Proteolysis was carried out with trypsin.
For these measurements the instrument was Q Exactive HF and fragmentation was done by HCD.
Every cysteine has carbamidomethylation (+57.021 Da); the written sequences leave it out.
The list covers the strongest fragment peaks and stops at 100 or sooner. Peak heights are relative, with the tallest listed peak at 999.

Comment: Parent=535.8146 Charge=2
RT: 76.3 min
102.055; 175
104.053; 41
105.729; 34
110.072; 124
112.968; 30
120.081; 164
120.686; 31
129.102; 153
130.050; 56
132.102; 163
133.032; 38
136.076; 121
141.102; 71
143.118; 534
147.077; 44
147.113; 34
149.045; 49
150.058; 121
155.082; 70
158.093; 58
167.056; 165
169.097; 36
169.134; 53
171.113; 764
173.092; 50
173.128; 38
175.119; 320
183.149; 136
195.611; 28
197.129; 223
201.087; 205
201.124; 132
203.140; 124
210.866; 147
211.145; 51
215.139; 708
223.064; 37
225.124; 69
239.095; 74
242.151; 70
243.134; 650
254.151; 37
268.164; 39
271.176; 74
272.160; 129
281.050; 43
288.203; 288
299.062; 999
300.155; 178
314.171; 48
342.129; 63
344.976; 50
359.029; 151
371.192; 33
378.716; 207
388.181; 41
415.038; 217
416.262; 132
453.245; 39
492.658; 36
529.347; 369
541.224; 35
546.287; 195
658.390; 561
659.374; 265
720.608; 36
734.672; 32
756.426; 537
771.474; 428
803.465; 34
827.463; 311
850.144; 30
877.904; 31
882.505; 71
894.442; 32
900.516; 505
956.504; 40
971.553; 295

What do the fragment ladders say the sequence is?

Precursor neutral mass is 1069.615 Da (m/z 535.8146, charge state 2+).

y series read C-terminus first; origin at water plus a proton (19.018):
y1 175.119: +156.101 = R
y2 288.203: +113.084 = L/I
y3 416.262: +128.059 = Q
y4 529.347: +113.085 = L/I
y5 658.390: +129.043 = E
y6 771.474: +113.084 = L/I
y7 900.516: +129.042 = E
y8 971.553: +71.037 = A
Intact peptide (MH+) less the final y ion: 99.07 = V

b series from the N-terminal end, starting value H+ (1.007):
b2 171.113: +170.106 = a gap (could be A + V, or G + L/I, in either order)
b3 300.155: +129.042 = E

The peptide that matches is VAELELQLR, with a calculated mass of 1069.613 Da. These steps cannot tell L from I.

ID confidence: near certain, 99%
Assigned peaks:
immonium E	102.06
a2	143.12
y1-NH3	158.09
b2	171.11
y1	175.12
y2-NH3	271.18
a3	272.16
y2	288.20
b3	300.16
internal-AEL	314.17
internal-ELQ	371.19
y3	416.26
y4	529.35
y5	658.39
y6	771.47
y7-H2O	882.51
y7	900.52
y8	971.55